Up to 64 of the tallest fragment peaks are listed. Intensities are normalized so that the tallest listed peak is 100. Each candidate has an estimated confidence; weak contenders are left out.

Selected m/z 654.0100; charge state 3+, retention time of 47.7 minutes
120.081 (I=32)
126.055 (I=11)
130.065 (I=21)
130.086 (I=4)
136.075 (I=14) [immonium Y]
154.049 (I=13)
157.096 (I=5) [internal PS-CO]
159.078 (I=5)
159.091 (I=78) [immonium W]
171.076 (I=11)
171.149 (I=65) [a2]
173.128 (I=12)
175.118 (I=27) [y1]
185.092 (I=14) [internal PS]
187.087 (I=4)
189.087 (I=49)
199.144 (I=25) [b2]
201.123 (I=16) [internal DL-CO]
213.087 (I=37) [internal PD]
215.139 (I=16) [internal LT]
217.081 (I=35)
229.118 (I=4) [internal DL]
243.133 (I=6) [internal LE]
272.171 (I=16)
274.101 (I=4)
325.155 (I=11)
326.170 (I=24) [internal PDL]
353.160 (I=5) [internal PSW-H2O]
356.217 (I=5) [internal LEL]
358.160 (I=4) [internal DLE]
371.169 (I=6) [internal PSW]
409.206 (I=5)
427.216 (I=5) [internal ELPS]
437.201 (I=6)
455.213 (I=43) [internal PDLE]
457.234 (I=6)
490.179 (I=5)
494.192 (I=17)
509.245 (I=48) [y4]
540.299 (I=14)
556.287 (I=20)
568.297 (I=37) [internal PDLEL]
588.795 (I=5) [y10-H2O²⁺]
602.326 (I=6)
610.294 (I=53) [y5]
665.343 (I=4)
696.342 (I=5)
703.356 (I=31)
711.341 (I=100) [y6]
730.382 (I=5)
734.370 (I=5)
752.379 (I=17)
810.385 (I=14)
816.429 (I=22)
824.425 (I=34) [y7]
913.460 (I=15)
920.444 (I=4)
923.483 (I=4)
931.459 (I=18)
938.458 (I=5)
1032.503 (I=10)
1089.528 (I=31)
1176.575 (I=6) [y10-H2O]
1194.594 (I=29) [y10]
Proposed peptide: VVPDLELPSWLTTGNYR
How sure: strong
Formula: C90H138N22O27; Matched intensity: 59%; Backbone bonds with an ion: 7 of 16; Precursor neutral mass: 1959.008 Da

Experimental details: Source organism: Homo sapiens. Conditions of this sample: material: urine; clinical group: healthy; extract: protein fraction (ultrafiltration retentate, digested); fraction: fraction 3-5; method: LC-MS/MS, Q Exactive. The peptide ions were fragmented by HCD.